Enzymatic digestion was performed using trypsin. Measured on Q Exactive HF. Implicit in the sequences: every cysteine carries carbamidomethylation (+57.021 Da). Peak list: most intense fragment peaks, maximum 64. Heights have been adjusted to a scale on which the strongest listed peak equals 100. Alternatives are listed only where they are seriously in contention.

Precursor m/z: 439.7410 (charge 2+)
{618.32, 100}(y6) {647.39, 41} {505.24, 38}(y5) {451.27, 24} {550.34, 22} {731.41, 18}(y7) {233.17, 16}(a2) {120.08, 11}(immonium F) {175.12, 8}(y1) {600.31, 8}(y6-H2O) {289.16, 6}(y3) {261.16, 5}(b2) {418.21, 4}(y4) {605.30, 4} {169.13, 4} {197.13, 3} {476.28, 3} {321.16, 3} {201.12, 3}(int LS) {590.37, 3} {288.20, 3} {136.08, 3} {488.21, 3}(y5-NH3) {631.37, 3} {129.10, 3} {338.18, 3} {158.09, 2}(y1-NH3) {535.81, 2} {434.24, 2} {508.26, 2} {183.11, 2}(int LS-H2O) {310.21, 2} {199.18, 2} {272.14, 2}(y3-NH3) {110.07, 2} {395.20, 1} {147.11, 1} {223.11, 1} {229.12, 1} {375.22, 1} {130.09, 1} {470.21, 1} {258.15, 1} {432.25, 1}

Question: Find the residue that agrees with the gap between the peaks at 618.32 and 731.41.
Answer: Taking the difference yields 113.09, in agreement with leucine or isoleucine (L/I), residue mass 113.08.

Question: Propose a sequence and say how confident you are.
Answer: {"FLLSEGGR": "almost certain, 99%"}